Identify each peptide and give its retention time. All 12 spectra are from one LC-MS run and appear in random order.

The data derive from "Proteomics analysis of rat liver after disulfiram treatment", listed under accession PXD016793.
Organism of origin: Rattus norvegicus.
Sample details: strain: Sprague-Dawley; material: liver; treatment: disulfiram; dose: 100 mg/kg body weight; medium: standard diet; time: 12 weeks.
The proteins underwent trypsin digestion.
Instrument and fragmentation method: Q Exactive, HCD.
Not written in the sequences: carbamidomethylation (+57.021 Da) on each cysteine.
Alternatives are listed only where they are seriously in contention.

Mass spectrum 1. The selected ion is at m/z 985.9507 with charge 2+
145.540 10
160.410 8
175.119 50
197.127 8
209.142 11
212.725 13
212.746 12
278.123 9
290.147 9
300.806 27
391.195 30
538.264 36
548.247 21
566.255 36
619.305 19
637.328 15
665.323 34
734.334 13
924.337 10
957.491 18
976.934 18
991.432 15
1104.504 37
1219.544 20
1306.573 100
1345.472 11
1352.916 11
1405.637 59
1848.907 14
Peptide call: ELEGHVSDLQEDLDSER
ID confidence: 0.99
Identified fragments: 175.12 = y1, 391.20 = y3, 538.26 = a5, 548.25 = b5-H2O, 566.26 = b5, 619.31 = y5, 637.33 = a6, 665.32 = b6, 734.33 = y6, 976.93 = p-H2O++, 991.43 = y8, 1104.50 = y9, 1219.54 = y10, 1306.57 = y11, 1405.64 = y12
Eluted at 80.4 min

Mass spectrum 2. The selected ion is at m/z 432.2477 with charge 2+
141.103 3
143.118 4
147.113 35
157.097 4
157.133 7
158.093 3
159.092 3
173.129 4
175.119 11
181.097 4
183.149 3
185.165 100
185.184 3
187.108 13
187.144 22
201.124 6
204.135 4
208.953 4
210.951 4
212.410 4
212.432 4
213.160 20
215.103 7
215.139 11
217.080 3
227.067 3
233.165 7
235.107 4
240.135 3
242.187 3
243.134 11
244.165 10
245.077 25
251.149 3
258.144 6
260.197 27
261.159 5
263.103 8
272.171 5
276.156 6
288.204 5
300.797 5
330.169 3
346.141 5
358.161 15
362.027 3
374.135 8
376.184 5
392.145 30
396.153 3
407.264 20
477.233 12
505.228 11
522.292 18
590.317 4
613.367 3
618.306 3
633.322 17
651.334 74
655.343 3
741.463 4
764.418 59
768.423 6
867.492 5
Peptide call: VLEDFLK
ID confidence: 0.99
Identified fragments: 147.11 = y1, 185.17 = a2, 213.16 = b2, 215.14 = internal LE-CO, 217.08 = internal ED-CO, 227.07 = internal ED-H2O, 233.17 = internal FL-CO, 235.11 = internal DF-CO, 242.19 = y2-H2O, 243.13 = internal LE, 245.08 = internal ED, 260.20 = y2, 261.16 = internal FL, 263.10 = internal DF, 358.16 = internal LED, 374.14 = internal EDF-H2O, 376.18 = internal DFL, 392.15 = internal EDF, 407.26 = y3, 505.23 = internal LEDF, 522.29 = y4, 633.32 = y5-H2O, 651.33 = y5, 764.42 = y6
Eluted at 92.0 min

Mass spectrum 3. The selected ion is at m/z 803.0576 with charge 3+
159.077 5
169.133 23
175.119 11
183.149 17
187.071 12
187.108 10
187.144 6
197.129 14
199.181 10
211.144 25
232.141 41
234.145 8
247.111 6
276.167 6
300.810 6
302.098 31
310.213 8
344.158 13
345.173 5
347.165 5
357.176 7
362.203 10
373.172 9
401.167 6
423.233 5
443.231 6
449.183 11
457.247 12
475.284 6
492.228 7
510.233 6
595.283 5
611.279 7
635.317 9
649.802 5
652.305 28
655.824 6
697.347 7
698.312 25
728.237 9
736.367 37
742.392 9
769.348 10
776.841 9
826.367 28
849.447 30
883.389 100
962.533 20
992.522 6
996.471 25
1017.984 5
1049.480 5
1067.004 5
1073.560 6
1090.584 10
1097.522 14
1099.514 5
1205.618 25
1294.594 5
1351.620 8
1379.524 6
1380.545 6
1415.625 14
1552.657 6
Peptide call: LPVM(ox)VWIHGGGM(ox)TLGGASTYDGR
ID confidence: 0.99
Identified fragments: 159.08 = internal AS, 169.13 = internal PV-CO, 175.12 = y1, 183.15 = a2, 197.13 = internal PV, 211.14 = b2, 232.14 = y2, 247.11 = internal VM(ox), 310.21 = b3, 347.17 = y3, 443.23 = internal PVM(ox)V, 457.25 = b4, 510.23 = y4, 611.28 = y5, 655.82 = b12++, 697.35 = b13-H2O++, 698.31 = y6, 742.39 = b6, 769.35 = y7, 776.84 = y16++, 826.37 = y8, 883.39 = y9, 996.47 = y10, 1049.48 = y20++, 1097.52 = y11, 1294.59 = y14-CH4SO, 1351.62 = y15-CH4SO, 1415.63 = y15
Eluted at 107.5 min

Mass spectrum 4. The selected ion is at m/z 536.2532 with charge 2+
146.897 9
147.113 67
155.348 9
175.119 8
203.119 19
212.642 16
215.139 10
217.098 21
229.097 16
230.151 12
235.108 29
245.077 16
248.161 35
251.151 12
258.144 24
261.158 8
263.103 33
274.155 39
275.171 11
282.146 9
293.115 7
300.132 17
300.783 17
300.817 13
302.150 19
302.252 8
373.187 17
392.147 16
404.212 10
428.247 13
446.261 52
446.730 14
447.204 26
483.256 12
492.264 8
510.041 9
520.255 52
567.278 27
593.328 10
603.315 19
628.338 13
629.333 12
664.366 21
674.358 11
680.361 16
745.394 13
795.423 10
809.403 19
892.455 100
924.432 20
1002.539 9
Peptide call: FDEIYEQK
ID confidence: 0.99
Identified fragments: 147.11 = y1, 235.11 = a2, 258.14 = y2-NH3, 263.10 = b2, 275.17 = y2, 392.15 = b3, 404.21 = y3, 567.28 = y4, 680.36 = y5, 809.40 = y6, 924.43 = y7
Eluted at 56.3 min

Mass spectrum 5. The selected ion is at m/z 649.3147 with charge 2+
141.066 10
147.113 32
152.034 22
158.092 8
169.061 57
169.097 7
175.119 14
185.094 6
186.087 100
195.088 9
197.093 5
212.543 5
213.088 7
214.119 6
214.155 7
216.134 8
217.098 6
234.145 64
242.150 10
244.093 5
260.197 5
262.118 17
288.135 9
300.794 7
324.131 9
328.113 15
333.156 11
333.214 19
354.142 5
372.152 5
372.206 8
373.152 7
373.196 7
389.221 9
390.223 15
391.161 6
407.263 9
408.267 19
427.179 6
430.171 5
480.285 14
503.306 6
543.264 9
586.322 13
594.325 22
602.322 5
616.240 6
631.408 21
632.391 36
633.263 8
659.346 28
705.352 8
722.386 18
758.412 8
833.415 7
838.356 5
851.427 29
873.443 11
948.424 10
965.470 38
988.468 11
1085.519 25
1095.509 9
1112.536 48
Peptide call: GQFNEQNFVSK
ID confidence: 0.99
Identified fragments: 147.11 = y1, 158.09 = a2, 169.06 = b2-NH3, 186.09 = b2, 216.13 = y2-H2O, 234.15 = y2, 244.09 = internal NE, 262.12 = internal FN, 333.16 = b3, 333.21 = y3, 354.14 = internal NEQ-H2O, 372.15 = internal NEQ, 373.15 = internal FNE-H2O, 391.16 = internal FNE, 430.17 = b4-NH3, 480.29 = y4, 594.33 = y5, 705.35 = y6-NH3, 722.39 = y6, 833.42 = y7-H2O, 851.43 = y7, 965.47 = y8, 1095.51 = y9-NH3, 1112.54 = y9
Probable second peptide in the scan: VNPDDVGGEALGR, charge 2, m/z 649.82; its peaks: 175.12 = y1, 214.12 = b2, 659.35 = y7, 758.41 = y8, 873.44 = y9, 988.47 = y10, 1085.52 = y11
Eluted at 63.2 min

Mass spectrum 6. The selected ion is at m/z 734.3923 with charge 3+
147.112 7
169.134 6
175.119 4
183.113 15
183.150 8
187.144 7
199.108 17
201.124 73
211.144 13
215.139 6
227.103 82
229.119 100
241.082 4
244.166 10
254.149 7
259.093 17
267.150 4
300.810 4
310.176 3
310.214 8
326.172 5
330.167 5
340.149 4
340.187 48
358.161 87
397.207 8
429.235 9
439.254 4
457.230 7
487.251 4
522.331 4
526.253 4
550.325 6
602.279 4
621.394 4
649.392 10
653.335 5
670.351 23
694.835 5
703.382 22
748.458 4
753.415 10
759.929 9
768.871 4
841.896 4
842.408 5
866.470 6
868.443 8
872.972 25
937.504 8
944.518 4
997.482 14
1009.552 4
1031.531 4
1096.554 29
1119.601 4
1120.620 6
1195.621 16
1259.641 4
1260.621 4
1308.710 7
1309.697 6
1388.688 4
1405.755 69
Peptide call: VEEVPELPLVVEDKVESYK
ID confidence: 0.99
Identified fragments: 147.11 = y1, 183.15 = internal LP-CO, 199.11 = y3++, 201.12 = a2, 211.14 = internal LP, 227.10 = internal PE, 229.12 = b2, 241.08 = internal EE-H2O, 259.09 = internal EE, 310.18 = y2, 310.21 = internal PLV, 326.17 = internal EVP, 330.17 = a3, 340.15 = b3-H2O, 340.19 = internal PEL, 358.16 = b3, 397.21 = y3, 429.24 = a4, 439.25 = internal VPEL, 457.23 = b4, 526.25 = y4, 550.33 = internal PELPL, 649.39 = internal PELPLV, 703.38 = y12++, 753.42 = y6, 759.93 = y13++, 868.44 = y7, 872.97 = y15++, 937.50 = b17-H2O++, 997.48 = y8, 1096.55 = y9, 1195.62 = y10, 1308.71 = y11, 1405.76 = y12
Probable second peptide in the scan: KGAGLENPVAVTIFFGANDSTLKDENPK, charge 4, m/z 733.88; its peaks: 244.17 = y2, 487.25 = y4, 602.28 = y5, 670.35 = b7, 866.47 = b9, 1031.53 = y9
Eluted at 125.2 min

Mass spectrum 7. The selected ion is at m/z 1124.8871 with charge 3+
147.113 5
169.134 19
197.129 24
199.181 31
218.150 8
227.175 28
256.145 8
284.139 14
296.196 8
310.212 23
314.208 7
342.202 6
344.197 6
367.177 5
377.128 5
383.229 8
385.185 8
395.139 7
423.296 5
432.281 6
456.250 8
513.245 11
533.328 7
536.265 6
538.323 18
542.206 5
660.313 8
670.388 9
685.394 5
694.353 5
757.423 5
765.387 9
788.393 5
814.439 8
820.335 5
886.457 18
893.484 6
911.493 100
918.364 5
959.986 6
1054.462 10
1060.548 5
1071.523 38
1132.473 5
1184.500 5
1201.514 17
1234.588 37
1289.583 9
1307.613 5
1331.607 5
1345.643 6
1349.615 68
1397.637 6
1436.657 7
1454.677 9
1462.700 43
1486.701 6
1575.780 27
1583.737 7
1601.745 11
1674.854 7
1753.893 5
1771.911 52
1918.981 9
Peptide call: ILSSPWTQFCSFFPVLIDYCPGSHTTLAK
ID confidence: 0.99
Identified fragments: 147.11 = y1, 169.13 = internal PV-CO, 197.13 = internal PV, 199.18 = a2, 218.15 = y2, 227.18 = b2, 256.15 = internal PW-CO, 284.14 = internal PW, 296.20 = b3-H2O, 310.21 = internal PVL, 314.21 = b3, 342.20 = internal LID, 344.20 = internal FPV, 367.18 = internal PWT-H2O, 377.13 = internal FCS-H2O, 383.23 = b4-H2O, 385.19 = internal PWT, 395.14 = internal FCS, 423.30 = internal PVLI, 432.28 = y4, 456.25 = y9++, 513.25 = internal PWTQ, 533.33 = y5, 536.27 = y10++, 538.32 = internal PVLID, 542.21 = internal FCSF, 660.31 = internal PWTQF, 670.39 = y6, 757.42 = y7, 788.39 = y14++, 814.44 = y8, 886.46 = y16++, 893.48 = y9-H2O, 911.49 = y9, 959.99 = y17++, 1060.55 = b9, 1071.52 = y10, 1234.59 = y11, 1307.61 = b11, 1331.61 = y12-H2O, 1349.62 = y12, 1436.66 = b12-H2O, 1454.68 = b12, 1462.70 = y13, 1486.70 = y25++, 1575.78 = y14, 1583.74 = b13-H2O, 1601.75 = b13, 1674.85 = y15, 1753.89 = y16-H2O, 1771.91 = y16, 1918.98 = y17
Eluted at 135.8 min

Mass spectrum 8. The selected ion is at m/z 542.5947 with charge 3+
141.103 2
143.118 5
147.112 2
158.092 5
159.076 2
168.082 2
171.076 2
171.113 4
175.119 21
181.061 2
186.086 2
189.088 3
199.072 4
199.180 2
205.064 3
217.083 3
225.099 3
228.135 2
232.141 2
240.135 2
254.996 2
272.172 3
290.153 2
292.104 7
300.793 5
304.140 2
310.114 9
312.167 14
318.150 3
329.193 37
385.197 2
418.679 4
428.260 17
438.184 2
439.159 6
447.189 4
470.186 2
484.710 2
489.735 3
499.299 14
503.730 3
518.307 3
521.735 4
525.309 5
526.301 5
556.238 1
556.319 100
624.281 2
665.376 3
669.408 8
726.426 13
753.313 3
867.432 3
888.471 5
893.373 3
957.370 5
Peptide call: GDHEKGEM(ox)GLGAVPGR
ID confidence: 0.99
Identified fragments: 143.12 = internal GL-CO, 158.09 = y1-NH3, 171.11 = internal GL, 175.12 = y1, 205.06 = internal M(ox)G, 228.14 = internal GLG, 232.14 = y2, 292.10 = b3-H2O, 310.11 = b3, 312.17 = y3-NH3, 318.15 = internal M(ox)GL, 329.19 = y3, 428.26 = y4, 439.16 = b4, 447.19 = internal EM(ox)GL, 470.19 = b9-H2O++, 499.30 = y5, 556.32 = y6, 624.28 = b6, 669.41 = y7, 726.43 = y8, 753.31 = b7, 893.37 = b9-CH4SO, 957.37 = b9
Eluted at 39.8 min

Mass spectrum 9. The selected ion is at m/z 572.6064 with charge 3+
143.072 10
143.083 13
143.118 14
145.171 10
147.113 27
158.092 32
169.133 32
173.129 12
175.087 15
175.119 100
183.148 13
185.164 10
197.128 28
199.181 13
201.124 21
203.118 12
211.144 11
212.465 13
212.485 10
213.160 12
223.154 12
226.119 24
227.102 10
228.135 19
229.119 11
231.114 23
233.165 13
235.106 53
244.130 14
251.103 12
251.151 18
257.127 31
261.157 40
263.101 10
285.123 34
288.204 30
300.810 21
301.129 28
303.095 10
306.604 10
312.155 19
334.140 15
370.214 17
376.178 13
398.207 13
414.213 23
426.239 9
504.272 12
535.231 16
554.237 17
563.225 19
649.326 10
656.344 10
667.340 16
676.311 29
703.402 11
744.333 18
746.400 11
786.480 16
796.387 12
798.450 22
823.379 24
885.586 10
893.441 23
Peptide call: DFYHLFPEYKDNK
ID confidence: 0.99
Identified fragments: 147.11 = y1, 235.11 = a2, 244.13 = y2-NH3, 261.16 = y2, 263.10 = b2, 376.18 = y3, 414.21 = internal YHL, 504.27 = y4, 535.23 = a4, 563.23 = b4, 649.33 = y5-H2O, 667.34 = y5, 676.31 = b5, 796.39 = y6, 823.38 = b6, 893.44 = y7
Eluted at 98.6 min

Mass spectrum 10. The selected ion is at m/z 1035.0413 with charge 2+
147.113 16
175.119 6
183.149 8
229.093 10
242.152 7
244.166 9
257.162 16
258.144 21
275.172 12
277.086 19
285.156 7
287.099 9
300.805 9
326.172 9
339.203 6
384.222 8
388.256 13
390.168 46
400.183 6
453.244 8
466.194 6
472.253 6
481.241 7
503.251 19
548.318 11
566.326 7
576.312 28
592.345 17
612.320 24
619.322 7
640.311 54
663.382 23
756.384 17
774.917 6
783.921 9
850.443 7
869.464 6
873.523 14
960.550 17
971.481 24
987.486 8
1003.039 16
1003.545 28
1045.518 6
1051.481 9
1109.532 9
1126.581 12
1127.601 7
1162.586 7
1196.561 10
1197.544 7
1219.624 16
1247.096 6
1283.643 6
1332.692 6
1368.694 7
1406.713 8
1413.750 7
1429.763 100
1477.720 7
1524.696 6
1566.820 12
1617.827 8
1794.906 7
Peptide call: M(ox)ELLHPLGSDSPIAGFLQK
ID confidence: 0.99
Identified fragments: 147.11 = y1, 242.15 = internal LQ, 257.16 = y2-H2O, 258.14 = y2-NH3, 275.17 = y2, 277.09 = b2, 326.17 = b3-CH4SO, 339.20 = internal PIAG, 388.26 = y3, 390.17 = b3, 503.25 = b4, 576.31 = b5-CH4SO, 592.35 = y5, 612.32 = a5, 640.31 = b5, 663.38 = y6, 774.92 = y15-H2O++, 783.92 = y15++, 850.44 = b7, 873.52 = y8, 960.55 = y9, 1003.04 = p-CH4SO++, 1003.55 = p-CH4SO++ isotope, 1109.53 = b10, 1196.56 = b11, 1219.62 = y12, 1332.69 = y13, 1406.71 = b13, 1429.76 = y14, 1477.72 = b14, 1566.82 = y15, 1617.83 = b16-CH4SO, 1794.91 = b17
Eluted at 128.3 min

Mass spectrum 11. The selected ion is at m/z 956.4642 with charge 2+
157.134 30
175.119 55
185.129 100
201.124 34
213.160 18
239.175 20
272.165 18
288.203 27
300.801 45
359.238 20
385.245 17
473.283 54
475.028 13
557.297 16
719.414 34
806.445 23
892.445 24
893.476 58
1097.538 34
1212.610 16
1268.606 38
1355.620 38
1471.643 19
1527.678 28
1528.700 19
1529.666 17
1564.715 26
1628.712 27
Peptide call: IAVTGDSGNGM(ox)SSFVNALR
ID confidence: 0.99
Identified fragments: 157.13 = a2, 175.12 = y1, 185.13 = b2, 201.12 = internal VT, 288.20 = y2, 359.24 = y3, 385.25 = b4, 473.28 = y4, 557.30 = b6, 719.41 = y6, 806.45 = y7, 893.48 = y8, 1097.54 = y10, 1268.61 = y12, 1355.62 = y13, 1527.68 = y15, 1628.71 = y16
Eluted at 97.8 min

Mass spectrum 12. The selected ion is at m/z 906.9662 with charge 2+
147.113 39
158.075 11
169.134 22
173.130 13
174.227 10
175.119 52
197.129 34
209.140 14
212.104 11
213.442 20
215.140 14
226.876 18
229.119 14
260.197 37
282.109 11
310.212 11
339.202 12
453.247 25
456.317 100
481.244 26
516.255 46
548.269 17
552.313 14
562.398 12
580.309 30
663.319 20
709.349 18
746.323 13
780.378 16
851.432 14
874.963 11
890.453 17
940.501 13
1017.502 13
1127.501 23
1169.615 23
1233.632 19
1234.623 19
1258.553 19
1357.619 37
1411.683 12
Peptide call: ITEHVEAAM(ox)EMVPVLK
ID confidence: 0.95
Identified fragments: 147.11 = y1, 197.13 = b2-H2O, 215.14 = b2, 229.12 = internal VE, 260.20 = y2, 310.21 = internal PVL, 453.25 = a4, 456.32 = y4, 481.24 = b4, 552.31 = a5, 580.31 = b5, 709.35 = b6, 780.38 = b7, 851.43 = b8, 874.96 = p-CH4SO++, 1127.50 = b10, 1233.63 = y11, 1258.55 = b11, 1357.62 = b12
Eluted at 94.5 min